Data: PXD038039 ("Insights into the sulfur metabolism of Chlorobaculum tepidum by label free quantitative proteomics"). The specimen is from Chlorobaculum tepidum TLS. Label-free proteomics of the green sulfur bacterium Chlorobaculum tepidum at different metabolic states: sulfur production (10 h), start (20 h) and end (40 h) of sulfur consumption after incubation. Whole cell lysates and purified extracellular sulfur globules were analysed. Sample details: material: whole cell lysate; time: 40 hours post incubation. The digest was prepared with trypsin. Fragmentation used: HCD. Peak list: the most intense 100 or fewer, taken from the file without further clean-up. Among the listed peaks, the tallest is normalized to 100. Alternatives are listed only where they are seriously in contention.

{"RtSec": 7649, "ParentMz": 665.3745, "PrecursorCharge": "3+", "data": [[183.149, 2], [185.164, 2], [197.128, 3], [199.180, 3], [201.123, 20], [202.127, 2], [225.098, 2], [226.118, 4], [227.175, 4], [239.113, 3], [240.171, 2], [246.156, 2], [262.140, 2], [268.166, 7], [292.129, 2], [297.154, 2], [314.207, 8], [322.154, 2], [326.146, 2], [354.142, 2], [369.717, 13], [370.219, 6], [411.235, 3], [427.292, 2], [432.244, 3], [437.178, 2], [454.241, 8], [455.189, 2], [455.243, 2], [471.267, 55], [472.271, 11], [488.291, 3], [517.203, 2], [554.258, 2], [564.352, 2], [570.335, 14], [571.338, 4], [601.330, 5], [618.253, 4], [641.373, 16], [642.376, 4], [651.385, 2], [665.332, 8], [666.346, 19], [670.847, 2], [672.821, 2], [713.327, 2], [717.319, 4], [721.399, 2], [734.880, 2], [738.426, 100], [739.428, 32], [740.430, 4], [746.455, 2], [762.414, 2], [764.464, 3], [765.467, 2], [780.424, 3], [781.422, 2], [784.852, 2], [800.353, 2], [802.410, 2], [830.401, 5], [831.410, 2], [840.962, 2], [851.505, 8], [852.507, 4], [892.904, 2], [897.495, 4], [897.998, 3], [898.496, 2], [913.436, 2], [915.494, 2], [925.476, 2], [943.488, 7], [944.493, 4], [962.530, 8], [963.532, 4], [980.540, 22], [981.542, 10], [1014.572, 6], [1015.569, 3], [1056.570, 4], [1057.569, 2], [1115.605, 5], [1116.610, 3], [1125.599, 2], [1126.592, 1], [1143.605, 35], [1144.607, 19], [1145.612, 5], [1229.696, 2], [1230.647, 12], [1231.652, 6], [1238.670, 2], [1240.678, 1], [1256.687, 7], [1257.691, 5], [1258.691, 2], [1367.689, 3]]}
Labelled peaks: 738.426 [y7], 471.267 [y4], 1143.605 [b10], 739.428 [y7 13C], 980.540 [b9], 201.123 [b2], 1144.607 [b10 13C], 641.373 [y6], 570.335 [y5], 369.717 [y7²⁺], 1230.647 [y11], 472.271 [y4 13C], 981.542 [b9 13C], 454.241 [y4-NH3], 851.505 [b8], 314.207 [b3], 962.530 [b9-H2O], 1256.687 [b11], 268.166 [int PAV], 1231.652 [y11 13C], 1014.572 [y9], 370.219 [y7²⁺ 13C], 1257.691 [b11 13C], 1145.612 [b10 13C2], 1115.605 [a10], 897.495 [y16²⁺], 226.118 [int PQ], 227.175 [int LI], 852.507 [b8 13C], 963.532 [b9-H2O 13C], 571.338 [y5 13C], 642.376 [y6 13C], 740.430 [y7 13C2], 764.464 [b7], 199.180 [int LI-CO], 897.998 [y16²⁺ 13C], 197.128 [int VP], 1015.569 [y9 13C], 239.113 [int TH], 1116.610 [a10 13C], 1125.599 [b10-H2O], 427.292 [b4], 746.455 [b7-H2O], 455.243 [y4-NH3 13C], 202.127 [b2 13C], 1258.691 [b11 13C2], 225.098 [int HS], 734.880 [y13²⁺], 297.154 [int PQA], 455.189 [int THSE], 517.203 [int HSEY], 765.467 [b7 13C], 326.146 [int THS], 1238.670 [b11-H2O], 898.496 [y16²⁺ 13C2], 721.399 [y7-NH3], 246.156 [y2], 840.962 [y15²⁺], 354.142 [int HSE]
Assignment: TVLIVTHSEYLPAVPQAR
Est. probability: 0.99
Modifications: none
Elemental formula: C91H148N24O26
Precursor error: +1.0 ppm
Cleavages seen: 13 of 17
Protein: ABC transporter, ATP-binding protein (CT1092, Q8KDF8)
Residues: 193-210
Protein's organism: Chlorobaculum tepidum
Precursor neutral mass: 1993.102 Da
Order not fixed by the main ion series: T1-V2, T6-H7, P15-Q16, A17-R18